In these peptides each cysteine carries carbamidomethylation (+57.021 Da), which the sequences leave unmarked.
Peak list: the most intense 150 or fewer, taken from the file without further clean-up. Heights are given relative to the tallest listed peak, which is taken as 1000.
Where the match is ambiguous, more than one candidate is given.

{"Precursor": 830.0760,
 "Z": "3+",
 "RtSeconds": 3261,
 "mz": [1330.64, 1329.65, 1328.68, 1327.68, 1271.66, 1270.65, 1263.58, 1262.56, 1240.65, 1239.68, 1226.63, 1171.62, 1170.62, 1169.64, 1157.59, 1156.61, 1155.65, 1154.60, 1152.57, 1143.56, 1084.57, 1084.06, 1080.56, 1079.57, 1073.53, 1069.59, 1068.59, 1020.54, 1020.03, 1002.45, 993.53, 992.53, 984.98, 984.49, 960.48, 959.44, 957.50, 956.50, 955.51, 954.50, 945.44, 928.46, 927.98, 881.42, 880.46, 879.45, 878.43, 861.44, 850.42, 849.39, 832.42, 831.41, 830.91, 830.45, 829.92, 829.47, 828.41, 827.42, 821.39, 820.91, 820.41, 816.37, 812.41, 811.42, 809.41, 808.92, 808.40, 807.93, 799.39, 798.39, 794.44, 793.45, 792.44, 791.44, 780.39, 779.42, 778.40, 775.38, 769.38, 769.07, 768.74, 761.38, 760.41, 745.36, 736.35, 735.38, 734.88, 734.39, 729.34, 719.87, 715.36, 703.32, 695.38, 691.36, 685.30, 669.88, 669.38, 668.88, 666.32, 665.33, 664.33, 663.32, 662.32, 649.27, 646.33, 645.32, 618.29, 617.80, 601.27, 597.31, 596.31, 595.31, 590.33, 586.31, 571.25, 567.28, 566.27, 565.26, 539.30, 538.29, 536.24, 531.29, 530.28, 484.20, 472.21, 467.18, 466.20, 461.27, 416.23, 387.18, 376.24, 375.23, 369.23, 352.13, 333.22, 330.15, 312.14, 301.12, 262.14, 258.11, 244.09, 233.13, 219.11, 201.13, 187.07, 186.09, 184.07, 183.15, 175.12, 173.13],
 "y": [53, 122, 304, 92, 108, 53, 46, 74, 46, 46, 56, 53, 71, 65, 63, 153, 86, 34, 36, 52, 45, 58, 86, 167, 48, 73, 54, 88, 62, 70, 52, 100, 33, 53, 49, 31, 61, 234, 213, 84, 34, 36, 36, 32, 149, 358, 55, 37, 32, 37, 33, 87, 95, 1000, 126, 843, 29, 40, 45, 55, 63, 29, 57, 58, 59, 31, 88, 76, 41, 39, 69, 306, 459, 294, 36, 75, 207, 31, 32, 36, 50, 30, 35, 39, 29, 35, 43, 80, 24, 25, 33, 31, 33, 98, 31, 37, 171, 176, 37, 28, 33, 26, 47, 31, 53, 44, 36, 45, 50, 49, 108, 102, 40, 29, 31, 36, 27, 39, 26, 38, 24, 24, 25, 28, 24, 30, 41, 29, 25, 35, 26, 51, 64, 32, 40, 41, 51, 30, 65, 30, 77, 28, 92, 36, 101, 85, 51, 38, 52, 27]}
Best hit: GEADDLKSEGPYFSLTSTEQSVK
Posterior probability: 90%
Formula: C107H166N26O42 | Matched intensity: 15% | Cleavages seen: 14 of 22 | Protein: Nidogen-2 (NID2, Q14112) | Species: Homo sapiens | Neutral mass: 2487.206 Da | Stretches of unproven order: G1-E2, D4-K7, P11-Y12, T18-E19, S21-K23
Interpreted peaks:
879.45,y8
778.40,y7
1079.57,y10
880.46,y8 isotope
187.07,b2
992.53,y9
691.36,y6
1262.56,b12
1002.45,b10
1226.63,y11
993.53,y9 isotope
734.88,y13-H2O++
333.22,y3
861.44,y8-H2O
735.38,y13-H2O++ isotope
945.44,b9
258.11,b3
761.38,y7-NH3
816.37,b8
461.27,y4
729.34,b7

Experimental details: The analysed material came from Homo sapiens. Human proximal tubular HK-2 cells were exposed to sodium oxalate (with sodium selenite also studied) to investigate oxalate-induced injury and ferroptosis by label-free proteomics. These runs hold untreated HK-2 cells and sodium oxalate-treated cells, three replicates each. The sample: strain: HK-2; material: cells. Peptides were generated by digestion with trypsin. Instrument used: Q Exactive. Fragmentation used: HCD.